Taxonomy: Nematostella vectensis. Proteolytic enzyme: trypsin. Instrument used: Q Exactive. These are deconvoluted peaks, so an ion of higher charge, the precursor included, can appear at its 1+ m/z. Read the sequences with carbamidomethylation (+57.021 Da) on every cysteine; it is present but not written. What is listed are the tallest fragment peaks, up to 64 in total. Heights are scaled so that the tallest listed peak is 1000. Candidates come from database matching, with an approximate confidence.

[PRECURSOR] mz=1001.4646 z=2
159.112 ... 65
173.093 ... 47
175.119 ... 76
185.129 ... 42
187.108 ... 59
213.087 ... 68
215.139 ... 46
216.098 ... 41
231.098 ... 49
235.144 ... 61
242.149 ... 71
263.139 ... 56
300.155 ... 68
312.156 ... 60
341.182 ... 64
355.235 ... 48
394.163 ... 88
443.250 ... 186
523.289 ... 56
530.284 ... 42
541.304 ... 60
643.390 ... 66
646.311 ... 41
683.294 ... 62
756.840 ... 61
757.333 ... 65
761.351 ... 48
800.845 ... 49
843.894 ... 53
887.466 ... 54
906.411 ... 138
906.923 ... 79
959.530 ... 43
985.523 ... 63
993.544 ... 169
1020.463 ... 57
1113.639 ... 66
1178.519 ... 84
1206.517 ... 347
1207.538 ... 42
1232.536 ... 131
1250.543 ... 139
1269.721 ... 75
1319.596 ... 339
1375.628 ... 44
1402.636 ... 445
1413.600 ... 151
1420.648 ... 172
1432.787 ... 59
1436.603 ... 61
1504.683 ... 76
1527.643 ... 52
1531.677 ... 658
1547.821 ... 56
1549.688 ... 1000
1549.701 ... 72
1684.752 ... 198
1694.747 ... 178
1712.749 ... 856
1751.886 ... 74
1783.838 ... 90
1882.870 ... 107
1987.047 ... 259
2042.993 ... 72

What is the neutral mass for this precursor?
Subtract 1.00728 from the m/z and multiply the result by 2: 2000.915 Da.

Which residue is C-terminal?
T = threonine.

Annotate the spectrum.
b14 (1549.69), b15 (1712.75), b14-H2O (1531.68), b13-H2O (1402.64), b11 (1206.52), b12 (1319.60), y15-H2O (1684.75), b15-H2O (1694.75), b13 (1420.65), b16 2+ (906.41), b17 (1882.87), TEY internal (394.16), a11 (1178.52), b3 (300.16), DP internal (213.09), YV-CO internal (235.14), YV internal (263.14), TE internal (231.10), y2-H2O (173.09), LT internal (215.14), b2 (185.13)

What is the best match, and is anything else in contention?
IADPDHDHTGFLTEYVAT
Confidence: very strong, 99%

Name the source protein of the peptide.
Mitogen-activated protein kinase (NEMVEDRAFT_v1g116697, A7SFQ0), residues 169 to 186.

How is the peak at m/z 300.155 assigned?
The peak at m/z 300.155 comes from b3, that is, the first 3 residues (IAD), charge 1+.